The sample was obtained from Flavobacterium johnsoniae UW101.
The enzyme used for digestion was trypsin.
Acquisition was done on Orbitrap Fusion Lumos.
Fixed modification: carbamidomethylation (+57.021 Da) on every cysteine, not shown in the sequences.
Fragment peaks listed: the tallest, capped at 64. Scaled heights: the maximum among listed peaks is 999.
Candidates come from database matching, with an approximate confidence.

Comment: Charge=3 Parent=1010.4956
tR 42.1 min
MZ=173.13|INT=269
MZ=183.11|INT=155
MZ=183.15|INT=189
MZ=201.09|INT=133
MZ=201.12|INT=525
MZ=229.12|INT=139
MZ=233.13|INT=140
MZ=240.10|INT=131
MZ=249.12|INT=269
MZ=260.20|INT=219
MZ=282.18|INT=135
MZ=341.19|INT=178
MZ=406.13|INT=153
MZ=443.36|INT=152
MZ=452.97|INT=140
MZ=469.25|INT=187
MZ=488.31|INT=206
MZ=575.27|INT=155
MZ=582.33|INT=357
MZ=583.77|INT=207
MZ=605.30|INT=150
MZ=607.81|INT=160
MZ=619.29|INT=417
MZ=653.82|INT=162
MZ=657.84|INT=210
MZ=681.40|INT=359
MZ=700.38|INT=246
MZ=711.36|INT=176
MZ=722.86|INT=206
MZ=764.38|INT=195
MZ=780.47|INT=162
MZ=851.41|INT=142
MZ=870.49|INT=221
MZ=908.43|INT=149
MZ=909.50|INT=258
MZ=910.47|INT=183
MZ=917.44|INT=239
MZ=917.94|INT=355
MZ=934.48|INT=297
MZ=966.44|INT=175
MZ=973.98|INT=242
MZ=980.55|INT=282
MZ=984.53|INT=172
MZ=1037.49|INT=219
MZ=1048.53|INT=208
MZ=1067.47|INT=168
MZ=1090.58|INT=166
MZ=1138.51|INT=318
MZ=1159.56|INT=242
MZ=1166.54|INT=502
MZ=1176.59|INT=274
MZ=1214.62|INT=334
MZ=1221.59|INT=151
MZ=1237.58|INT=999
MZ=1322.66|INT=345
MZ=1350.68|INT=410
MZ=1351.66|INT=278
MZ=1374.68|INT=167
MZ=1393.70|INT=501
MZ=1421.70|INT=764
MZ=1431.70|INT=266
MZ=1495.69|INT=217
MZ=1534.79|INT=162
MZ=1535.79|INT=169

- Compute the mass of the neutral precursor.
  Evaluating 3 × (m/z − 1.00728) gives 3028.465 Da.

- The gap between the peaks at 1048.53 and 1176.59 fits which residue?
  With a residue mass of 128.06, glutamine (Q) matches the gap of 128.06.

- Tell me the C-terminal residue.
  K, lysine.

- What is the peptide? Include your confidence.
  VTFSDRPYAEALAIGDFQNGIM[Oxidation]EEVLK (99%)

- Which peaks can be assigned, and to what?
  - 1237.58: b11
- 1421.70: b13
- 201.12: b2
- 1166.54: b10
- 1393.70: a13
- 619.29: b11^2
- 1350.68: b12
- 1322.66: a12
- 934.48: y8
- 1176.59: y10
- 173.13: a2
- 249.12: TF internal
- 1431.70: y13-CH4SO
- 700.38: y6-CH4SO
- 1159.56: y10-NH3
- 870.49: y8-CH4SO
- 260.20: y2
- 1037.49: b9
- 1495.69: y13
- 1048.53: y9
- 583.77: b10^2
- 488.31: y4
- 764.38: y6
- 711.36: b13^2
- 966.44: b8
- 984.53: y9-CH4SO
- 1535.79: b14 iso1
- 1374.68: y12-CH4SO
- 1534.79: b14
- 653.82: y11-NH3^2
- 575.27: b10-NH3^2
- 183.11: b2-H2O
- 406.13: M[Oxidation]EE internal
- 229.12: EV internal
- 201.09: AE internal

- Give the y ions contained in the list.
  y2, y4, y6, y8, y9, y10 and y13.

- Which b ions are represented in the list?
  b2, b8, b9, b10, b11, b12, b13 and b14.